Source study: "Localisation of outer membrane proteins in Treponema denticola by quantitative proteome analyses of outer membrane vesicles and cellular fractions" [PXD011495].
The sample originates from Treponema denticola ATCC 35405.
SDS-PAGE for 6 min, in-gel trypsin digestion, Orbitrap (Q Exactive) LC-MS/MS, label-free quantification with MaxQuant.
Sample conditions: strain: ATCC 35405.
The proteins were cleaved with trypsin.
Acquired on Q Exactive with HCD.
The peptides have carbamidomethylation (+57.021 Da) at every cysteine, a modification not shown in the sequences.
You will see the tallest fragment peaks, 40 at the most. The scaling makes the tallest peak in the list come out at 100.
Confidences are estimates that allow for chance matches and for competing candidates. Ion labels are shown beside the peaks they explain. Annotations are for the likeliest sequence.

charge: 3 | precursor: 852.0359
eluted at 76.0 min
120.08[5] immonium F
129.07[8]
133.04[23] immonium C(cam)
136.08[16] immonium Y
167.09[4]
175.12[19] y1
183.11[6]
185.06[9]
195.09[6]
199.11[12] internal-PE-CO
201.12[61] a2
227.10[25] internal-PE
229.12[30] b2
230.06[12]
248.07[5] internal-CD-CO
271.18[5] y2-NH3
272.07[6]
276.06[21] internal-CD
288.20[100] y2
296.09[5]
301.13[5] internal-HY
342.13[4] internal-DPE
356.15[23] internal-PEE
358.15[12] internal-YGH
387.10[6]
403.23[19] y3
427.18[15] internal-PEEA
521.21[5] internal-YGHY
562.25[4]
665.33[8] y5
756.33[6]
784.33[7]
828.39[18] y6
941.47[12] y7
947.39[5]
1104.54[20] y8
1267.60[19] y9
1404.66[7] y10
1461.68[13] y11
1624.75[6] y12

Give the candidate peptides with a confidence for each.
VECDPEEAYGHYYIYFDDLR
Chance of being right: 0.99

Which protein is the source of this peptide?
Flagellar filament outer layer protein FlaA, putative (TDE_1409, Q73MU8), residues 207 to 226.

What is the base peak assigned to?
That's y2 at m/z 288.20, in other words the last 2 residues (LR), charge 1+.

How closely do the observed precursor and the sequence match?
The calculated m/z equals 852.0338; accordingly, the error equals +2.5 ppm.